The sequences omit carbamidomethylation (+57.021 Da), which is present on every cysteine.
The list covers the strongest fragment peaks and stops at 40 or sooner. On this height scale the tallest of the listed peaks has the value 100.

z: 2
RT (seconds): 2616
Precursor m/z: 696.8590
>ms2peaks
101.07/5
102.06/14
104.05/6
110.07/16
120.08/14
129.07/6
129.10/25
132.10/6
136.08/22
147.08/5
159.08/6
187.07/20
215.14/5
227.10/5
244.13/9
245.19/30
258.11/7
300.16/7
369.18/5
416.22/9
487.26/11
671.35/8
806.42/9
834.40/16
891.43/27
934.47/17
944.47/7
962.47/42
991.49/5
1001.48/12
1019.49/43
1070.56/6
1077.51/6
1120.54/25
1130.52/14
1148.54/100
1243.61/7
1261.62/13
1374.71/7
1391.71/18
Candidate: GTTRAPSYGAGELL
Probability correct: 0.99
Alternatives: none close
Modified residues: none | Monoisotopic mass: 1391.7045 Da | Mass error: -0.8 ppm | Explained intensity: 79% | Cleavages seen: 10 of 13 | Protein match: Desmin (Des, P31001) | Observed mass: 1391.703 Da | Residues whose order the peaks leave open: G1-T2, T3-R4, P6-S7
Peak labels:
int GA-CO 101.07
Imm-E 102.06
int GA 129.07
y1 132.10
Imm-Y 136.08
b2 159.08
int GE 187.07
y2 245.19
int AGE 258.11
int GEL 300.16
b4 416.22
b5 487.26
b7 671.35
a8 806.42
b8 834.40
b9 891.43
a10 934.47
b10-H2O 944.47
b10 962.47
a11 991.49
b11-H2O 1001.48
b11 1019.49
a12 1120.54
b12-H2O 1130.52
b12 1148.54
b13-H2O 1243.61
b13 1261.62

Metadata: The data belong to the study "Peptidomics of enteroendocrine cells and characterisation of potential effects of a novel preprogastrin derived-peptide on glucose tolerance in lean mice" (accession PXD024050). The sample derives from Mus musculus. Proteolytic digestion was not part of the sample preparation. Measured on Q Exactive.